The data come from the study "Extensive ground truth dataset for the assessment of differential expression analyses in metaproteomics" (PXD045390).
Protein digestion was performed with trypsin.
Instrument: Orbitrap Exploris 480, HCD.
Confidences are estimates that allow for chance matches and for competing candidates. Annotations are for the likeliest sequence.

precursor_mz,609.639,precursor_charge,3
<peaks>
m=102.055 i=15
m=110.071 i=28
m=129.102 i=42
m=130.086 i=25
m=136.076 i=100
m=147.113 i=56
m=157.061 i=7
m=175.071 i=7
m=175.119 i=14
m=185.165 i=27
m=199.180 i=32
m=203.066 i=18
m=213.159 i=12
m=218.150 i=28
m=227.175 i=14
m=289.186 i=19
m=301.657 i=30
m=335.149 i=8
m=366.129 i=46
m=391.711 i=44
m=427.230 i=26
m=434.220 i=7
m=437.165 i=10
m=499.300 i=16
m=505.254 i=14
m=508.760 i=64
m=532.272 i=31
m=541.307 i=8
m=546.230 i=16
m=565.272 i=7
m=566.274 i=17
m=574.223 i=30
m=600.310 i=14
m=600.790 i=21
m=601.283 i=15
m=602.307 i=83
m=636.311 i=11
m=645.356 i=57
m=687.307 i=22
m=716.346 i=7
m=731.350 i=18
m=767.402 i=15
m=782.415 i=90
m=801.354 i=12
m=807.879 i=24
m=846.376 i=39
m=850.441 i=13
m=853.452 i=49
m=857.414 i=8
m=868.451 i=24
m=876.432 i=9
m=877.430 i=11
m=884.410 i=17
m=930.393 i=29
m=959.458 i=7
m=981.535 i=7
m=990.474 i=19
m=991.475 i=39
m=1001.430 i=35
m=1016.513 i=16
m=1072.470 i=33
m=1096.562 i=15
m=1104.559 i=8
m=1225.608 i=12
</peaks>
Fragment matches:
ion	m/z
y1 +R	175.119
y2 +C[Carbamidomethyl]	335.149
y3 +V	434.220
y4 +A	505.254
y5 +P	602.307
y5^2	301.657
y6 +E	731.350
y7 +D	846.376
y8 +L	959.458
y14^2	807.879
y15^2 +V	857.414
b2 +IV	213.159
b5 +GRD	541.307
b7 +PE	767.402
b8 +T	868.451
b9 +L	981.535
b10 +D	1096.562
b11 +E	1225.608
b8-H2O	850.441
a2	185.165
imm. E	102.055
Top candidate: IVGRDPETLDEPAVC[Carbamidomethyl]R (99%)
Mods: carbamidomethylation on C15
Elemental formula: C76H127N23O27S
Bonds covered: 12 of 15
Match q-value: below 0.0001